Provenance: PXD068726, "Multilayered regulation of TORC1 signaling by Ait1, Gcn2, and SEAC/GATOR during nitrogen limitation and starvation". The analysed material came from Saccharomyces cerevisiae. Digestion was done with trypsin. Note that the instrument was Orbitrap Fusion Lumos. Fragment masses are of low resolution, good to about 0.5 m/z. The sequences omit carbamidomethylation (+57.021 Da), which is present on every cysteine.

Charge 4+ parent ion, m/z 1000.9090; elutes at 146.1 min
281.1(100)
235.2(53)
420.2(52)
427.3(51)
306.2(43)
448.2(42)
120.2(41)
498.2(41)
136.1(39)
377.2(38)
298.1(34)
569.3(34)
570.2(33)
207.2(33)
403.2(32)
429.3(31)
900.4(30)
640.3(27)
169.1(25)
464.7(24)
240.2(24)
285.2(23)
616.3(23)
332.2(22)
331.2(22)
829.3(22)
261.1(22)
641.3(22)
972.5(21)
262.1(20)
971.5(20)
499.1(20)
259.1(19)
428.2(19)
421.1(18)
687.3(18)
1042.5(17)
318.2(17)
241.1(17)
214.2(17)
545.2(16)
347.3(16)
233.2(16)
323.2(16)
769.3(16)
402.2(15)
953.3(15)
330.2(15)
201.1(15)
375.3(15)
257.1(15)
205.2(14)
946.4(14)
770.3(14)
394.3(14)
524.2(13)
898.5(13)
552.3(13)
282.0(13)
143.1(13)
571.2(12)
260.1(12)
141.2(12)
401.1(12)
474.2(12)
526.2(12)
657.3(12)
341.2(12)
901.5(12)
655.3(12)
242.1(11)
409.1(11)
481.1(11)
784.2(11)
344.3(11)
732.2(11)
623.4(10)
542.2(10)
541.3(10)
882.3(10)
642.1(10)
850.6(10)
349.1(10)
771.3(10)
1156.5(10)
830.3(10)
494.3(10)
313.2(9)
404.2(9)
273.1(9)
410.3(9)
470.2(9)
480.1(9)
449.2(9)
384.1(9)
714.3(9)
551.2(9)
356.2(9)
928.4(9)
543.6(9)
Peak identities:
- F immonium, 120.2
- Y immonium, 136.1
- a(2), 207.2
- b(2), 235.2
- y(2), 281.1
- b(3), 306.2
- b(4), 377.2
- a(5), 420.2
- b(5), 448.2
- b(5) 13C, 449.2
- b(6), 545.2
- b(7), 616.3
- y(6), 655.3
- b(8), 687.3
- b(20) 2+, 898.5
- b(11), 946.4
- a(13), 1156.5
Best candidate: YAAAAPAATSAAS[+79.9663]GDAAPAEEAAAEEEEESDDDMGFGLFD, long shot, 35%; alternatively YAAAAPAATSAASGDAAPAEEAAAEEEEES[+79.9663]DDDMGFGLFD, long shot, 25%; alternatively YAAAAPAATS[+79.9663]AASGDAAPAEEAAAEEEEESDDDMGFGLFD, long shot, 15%; alternatively YAAAAPAAT[+79.9663]SAASGDAAPAEEAAAEEEEESDDDMGFGLFD, long shot, 10%
Localization is not certain.
Protein: Large ribosomal subunit protein uL10 (RPP0, P05317)
Taxon: Saccharomyces cerevisiae